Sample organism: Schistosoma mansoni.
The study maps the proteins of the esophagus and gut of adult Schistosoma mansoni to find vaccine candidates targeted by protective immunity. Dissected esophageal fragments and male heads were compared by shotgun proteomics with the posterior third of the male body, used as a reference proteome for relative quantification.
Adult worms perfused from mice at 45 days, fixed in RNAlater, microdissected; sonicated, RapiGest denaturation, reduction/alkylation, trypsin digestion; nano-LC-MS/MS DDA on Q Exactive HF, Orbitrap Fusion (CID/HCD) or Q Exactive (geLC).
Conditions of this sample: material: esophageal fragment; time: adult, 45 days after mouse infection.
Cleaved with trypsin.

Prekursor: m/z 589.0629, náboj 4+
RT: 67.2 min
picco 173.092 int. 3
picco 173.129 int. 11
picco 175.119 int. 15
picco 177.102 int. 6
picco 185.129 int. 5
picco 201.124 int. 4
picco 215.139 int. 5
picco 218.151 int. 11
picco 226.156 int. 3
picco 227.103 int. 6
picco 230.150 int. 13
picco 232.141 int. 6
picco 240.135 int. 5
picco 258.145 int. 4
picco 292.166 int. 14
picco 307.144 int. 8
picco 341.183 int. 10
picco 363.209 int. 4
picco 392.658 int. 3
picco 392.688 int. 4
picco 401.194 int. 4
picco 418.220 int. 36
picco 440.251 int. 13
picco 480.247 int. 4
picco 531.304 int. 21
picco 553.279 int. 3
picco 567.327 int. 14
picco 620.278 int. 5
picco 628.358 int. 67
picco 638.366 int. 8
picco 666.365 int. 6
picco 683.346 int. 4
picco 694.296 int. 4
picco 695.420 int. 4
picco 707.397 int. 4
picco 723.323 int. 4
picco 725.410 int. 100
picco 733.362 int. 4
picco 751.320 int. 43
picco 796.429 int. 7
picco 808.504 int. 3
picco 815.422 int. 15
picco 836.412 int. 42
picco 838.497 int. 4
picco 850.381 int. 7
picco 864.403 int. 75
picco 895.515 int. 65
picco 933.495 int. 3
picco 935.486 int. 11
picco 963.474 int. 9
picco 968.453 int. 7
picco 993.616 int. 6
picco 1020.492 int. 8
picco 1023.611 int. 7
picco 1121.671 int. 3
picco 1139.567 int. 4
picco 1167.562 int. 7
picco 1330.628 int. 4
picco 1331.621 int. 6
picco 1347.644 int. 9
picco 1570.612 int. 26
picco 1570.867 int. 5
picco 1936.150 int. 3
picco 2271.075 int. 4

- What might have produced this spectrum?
  MYRNEGLVGFYKGLPPLWGR
Assignment confidence: 99%

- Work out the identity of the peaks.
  {"y1": 175.119, "y2": 232.141, "y3": 418.220, "y4": 531.304, "y5": 628.358, "y6": 725.410, "y6++": 363.209, "y7": 838.497, "y8": 895.515, "y9": 1023.611, "b5": 694.296, "b6": 751.320, "b7": 864.403, "b8": 963.474, "b9": 1020.492, "b10": 1167.562, "b11": 1330.628, "y3-NH3": 401.194, "a6": 723.323, "a7": 836.412, "a10": 1139.567, "YK internal": 292.166, "b11 13C": 1331.621}

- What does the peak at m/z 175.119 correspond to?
  The annotation at m/z 175.119 is y1, which stands for the last residue (R), charge 1+.